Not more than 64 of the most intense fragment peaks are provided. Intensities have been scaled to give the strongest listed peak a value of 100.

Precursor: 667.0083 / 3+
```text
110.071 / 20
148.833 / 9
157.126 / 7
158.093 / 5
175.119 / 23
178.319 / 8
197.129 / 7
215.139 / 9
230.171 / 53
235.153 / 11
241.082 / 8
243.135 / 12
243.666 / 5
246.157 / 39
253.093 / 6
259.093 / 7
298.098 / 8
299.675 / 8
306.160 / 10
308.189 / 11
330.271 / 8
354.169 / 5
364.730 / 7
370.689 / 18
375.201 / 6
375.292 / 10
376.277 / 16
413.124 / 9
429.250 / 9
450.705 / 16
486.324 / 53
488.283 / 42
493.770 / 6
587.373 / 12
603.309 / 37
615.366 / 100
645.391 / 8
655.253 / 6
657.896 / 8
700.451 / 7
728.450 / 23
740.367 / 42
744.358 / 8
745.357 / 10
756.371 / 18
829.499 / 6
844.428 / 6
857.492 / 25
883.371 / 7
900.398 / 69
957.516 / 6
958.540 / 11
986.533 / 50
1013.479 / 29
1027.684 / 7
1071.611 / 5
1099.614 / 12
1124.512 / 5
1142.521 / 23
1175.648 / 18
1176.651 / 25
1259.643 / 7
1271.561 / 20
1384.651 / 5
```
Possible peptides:
* K[TMT6plex]QELEEIC[Carbamidomethyl]HDLEAR - 0.85
* [TMT6plex]-KQELEEIC[Carbamidomethyl]HDLEAR - 0.10
The site of the modification is ambiguous.
Theoretical neutral mass: 1998.0043 Da; Precursor error: -0.6 ppm; Share of listed intensity explained: 84%; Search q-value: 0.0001; Protein: Myosin-9 (MYH9, P35579); Residues: 910-923; Protein's organism: Homo sapiens
Explained peaks (first sequence): H immonium = 110.07 | y1-17 = 158.09 | y1 = 175.12 | int(EL-28) = 215.14 | cleaved tag = 230.17 | b2-17^2 = 235.15 | int(EE-18) = 241.08 | int(EL) = 243.14 | b2^2 = 243.67 | y2 = 246.16 | int(HD) = 253.09 | int(EE) = 259.09 | int(C[Carbamidomethyl]H) = 298.10 | b3-17^2 = 299.68 | b3^2 = 308.19 | a1 = 330.27 | b4^2 = 364.73 | y6^2 = 370.69 | y3 = 375.20 | int(C[Carbamidomethyl]HD) = 413.12 | b5^2 = 429.25 | y7^2 = 450.71 | b2 = 486.32 | y4 = 488.28 | b6^2 = 493.77 | a3 = 587.37 | y5 = 603.31 | b3 = 615.37 | a4 = 700.45 | b4 = 728.45 | y6 = 740.37 | b10^2 = 756.37 | a5 = 829.50 | b5 = 857.49 | y7-17 = 883.37 | y7 = 900.40 | a6 = 958.54 | b6 = 986.53 | y8 = 1013.48 | b7 = 1099.61 | y9-18 = 1124.51 | y9 = 1142.52 | b8 = 1259.64 | y10 = 1271.56 | y11 = 1384.65

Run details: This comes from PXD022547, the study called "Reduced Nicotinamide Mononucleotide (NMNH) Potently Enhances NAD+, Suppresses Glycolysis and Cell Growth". This sample is of Homo sapiens origin. Conditions of this sample: material: cultured cells. Proteins were subjected to digestion with trypsin. Spectra were acquired by HCD fragmentation; the instrument was Orbitrap Fusion Lumos.